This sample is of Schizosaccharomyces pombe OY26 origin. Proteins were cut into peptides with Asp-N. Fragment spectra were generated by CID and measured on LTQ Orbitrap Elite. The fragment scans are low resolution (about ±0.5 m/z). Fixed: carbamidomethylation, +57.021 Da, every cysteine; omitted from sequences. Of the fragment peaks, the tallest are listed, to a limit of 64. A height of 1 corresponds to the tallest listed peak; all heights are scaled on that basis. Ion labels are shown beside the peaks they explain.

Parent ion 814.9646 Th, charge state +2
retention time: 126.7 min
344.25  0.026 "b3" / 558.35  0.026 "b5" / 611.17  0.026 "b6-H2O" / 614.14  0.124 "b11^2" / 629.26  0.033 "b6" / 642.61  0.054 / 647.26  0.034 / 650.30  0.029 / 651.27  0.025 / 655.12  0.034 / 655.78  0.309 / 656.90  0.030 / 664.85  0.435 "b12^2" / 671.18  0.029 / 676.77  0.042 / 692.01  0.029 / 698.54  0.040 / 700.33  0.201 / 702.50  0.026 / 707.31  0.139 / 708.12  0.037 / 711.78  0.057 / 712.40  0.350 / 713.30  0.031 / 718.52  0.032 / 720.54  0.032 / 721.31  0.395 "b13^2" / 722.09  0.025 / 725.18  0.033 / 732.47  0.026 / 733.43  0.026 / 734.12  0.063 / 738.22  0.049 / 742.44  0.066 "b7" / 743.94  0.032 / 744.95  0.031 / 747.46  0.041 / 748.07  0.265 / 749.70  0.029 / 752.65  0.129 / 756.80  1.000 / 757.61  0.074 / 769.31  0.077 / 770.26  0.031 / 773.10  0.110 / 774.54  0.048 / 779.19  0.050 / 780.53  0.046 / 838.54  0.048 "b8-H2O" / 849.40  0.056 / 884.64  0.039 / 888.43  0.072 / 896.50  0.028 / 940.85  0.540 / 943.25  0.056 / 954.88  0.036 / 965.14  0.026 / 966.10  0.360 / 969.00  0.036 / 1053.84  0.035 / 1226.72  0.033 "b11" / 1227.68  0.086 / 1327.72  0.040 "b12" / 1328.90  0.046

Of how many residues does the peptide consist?
15 residues long.

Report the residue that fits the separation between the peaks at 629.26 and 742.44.
Observed difference: 113.18. Matching residue: leucine or isoleucine (L/I). Residue mass: 113.08.

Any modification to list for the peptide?
No modifications to list.

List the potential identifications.
DIDTLAINTIRTLAV
ID confidence: very strong

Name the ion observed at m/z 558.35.
The signal at m/z 558.35 corresponds to b5, namely the first 5 residues (DIDTL), charge 1+.

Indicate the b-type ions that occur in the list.
b3, b5, b6, b7, b11, b12 and b13.